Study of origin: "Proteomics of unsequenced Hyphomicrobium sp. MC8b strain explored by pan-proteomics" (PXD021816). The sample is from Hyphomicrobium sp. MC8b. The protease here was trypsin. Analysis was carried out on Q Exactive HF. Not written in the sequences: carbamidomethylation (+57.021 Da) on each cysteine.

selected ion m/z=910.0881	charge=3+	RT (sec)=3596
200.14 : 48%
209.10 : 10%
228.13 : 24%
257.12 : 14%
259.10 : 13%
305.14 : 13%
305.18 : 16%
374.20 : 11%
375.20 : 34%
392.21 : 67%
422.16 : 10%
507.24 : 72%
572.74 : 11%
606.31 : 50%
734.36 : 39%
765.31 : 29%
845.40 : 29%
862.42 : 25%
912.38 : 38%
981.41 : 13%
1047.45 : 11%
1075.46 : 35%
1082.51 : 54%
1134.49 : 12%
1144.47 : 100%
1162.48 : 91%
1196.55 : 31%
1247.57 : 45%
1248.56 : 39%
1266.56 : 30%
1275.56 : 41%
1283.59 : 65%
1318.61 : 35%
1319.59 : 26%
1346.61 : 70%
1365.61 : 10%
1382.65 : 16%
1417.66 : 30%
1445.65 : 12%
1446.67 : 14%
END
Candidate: GDYSRGEFYSIAVSNGYQQVDSGTK
Confidence in the match: 99%
Precursor error: +0.4 ppm
Explained intensity: 89%
Bond coverage: 15 of 24
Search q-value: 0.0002
Peak assignments: y(3) 305.18, y(4) 392.21, y(5) 507.24, y(6) 606.31, y(7) 734.36, y(8) 862.42, y(10) 1082.51, y(11) 1196.55, y(12) 1283.59, y(13) 1382.65, b(7) 765.31, b(8) 912.38, b(9) 1075.46, b(10) 1162.48, b(11) 1275.56, b(12) 1346.61, b(13) 1445.65, y(4)-18 374.20, y(8)-17 845.40, y(12)-17 1266.56, y(13)-17 1365.61, b(10)-18 1144.47, b(10)-18^2 572.74, a(9) 1047.45, a(11) 1247.57, a(12) 1318.61, a(13) 1417.66, QV-28 internal 200.14, QV internal 228.13, QQ internal 257.12, SNG internal 259.10, SNGY internal 422.16, b(13) M+1 1446.67